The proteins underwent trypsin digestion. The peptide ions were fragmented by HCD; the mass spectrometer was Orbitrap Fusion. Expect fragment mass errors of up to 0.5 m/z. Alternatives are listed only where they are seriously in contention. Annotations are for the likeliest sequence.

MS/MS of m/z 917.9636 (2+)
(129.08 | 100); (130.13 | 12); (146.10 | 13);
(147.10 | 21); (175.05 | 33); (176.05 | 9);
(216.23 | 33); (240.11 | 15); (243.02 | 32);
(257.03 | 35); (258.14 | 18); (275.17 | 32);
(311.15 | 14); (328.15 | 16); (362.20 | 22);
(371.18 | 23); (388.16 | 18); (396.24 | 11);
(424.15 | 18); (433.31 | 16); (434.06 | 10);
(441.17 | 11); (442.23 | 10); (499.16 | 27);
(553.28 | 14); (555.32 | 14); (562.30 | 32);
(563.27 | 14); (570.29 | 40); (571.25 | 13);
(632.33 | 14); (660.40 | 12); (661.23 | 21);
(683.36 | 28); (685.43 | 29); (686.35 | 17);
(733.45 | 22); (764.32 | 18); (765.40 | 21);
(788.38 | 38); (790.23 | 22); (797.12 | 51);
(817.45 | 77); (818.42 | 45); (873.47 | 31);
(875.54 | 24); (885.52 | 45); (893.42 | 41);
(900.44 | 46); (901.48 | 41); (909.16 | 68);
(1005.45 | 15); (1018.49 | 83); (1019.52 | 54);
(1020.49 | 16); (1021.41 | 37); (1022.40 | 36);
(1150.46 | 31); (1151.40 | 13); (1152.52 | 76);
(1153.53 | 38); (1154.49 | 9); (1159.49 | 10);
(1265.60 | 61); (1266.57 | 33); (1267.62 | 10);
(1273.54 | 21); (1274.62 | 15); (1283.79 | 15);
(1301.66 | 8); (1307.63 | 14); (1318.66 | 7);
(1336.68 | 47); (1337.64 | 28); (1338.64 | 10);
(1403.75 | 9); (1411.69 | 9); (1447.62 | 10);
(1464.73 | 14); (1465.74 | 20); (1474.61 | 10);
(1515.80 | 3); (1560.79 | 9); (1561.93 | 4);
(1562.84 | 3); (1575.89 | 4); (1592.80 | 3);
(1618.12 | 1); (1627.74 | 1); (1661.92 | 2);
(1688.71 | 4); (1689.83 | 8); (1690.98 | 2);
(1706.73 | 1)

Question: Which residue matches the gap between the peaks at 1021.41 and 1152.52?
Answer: Taking the difference yields 131.11, in agreement with methionine (M), residue mass 131.04.

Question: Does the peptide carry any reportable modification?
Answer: Nope.

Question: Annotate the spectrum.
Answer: 129.08 [y1-H2O], 147.10 [y1], 243.02 [b2], 275.17 [y2], 362.20 [y3], 371.18 [b3], 433.31 [y4], 499.16 [b4], 553.28 [b5-NH3], 562.30 [y5], 563.27 [y5 13C], 570.29 [b5], 571.25 [b5 13C], 683.36 [b6], 764.32 [y7], 797.12 [y14++], 893.42 [y8], 909.16 [precursor-H2O++], 1021.41 [y9], 1152.52 [y10], 1153.53 [y10 13C], 1265.60 [y11], 1266.57 [y11 13C], 1273.54 [b11], 1274.62 [b11 13C], 1318.66 [y12-H2O], 1336.68 [y12], 1337.64 [y12 13C], 1464.73 [y13], 1560.79 [b14], 1561.93 [b14 13C], 1575.89 [y14-NH3], 1592.80 [y14], 1688.71 [b15]

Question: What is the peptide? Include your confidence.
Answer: LEQQALMKESDEASKK (very high)